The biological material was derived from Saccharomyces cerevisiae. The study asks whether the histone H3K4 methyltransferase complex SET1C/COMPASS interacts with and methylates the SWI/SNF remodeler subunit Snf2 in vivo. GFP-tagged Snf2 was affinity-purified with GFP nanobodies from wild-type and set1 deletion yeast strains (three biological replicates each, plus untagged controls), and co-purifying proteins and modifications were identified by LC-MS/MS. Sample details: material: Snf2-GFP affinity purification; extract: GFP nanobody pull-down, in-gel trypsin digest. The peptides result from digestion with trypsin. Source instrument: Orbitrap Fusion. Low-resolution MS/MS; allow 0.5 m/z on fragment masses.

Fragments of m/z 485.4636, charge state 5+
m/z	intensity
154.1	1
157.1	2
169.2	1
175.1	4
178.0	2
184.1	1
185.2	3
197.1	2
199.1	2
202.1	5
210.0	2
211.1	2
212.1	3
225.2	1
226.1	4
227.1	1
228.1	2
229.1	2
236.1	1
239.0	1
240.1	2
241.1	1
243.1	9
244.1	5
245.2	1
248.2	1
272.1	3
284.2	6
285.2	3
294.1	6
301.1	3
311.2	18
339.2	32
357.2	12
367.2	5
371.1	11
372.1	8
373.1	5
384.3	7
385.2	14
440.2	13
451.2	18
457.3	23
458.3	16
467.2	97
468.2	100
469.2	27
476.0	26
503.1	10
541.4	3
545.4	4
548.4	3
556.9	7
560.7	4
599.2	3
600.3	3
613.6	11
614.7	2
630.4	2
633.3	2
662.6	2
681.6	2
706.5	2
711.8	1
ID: IALQDKEITSVLS(fo)NLHESNKR
Match confidence: doubtful
Also possible: IALQDKEITS(fo)VLSNLHESNKR [doubtful]
Positional isomers that this scan does not fully resolve.
Precursor neutral mass: 2422.282 Da
Explained peaks under the best match:
613.6  y10++
175.1  y1
185.2  b2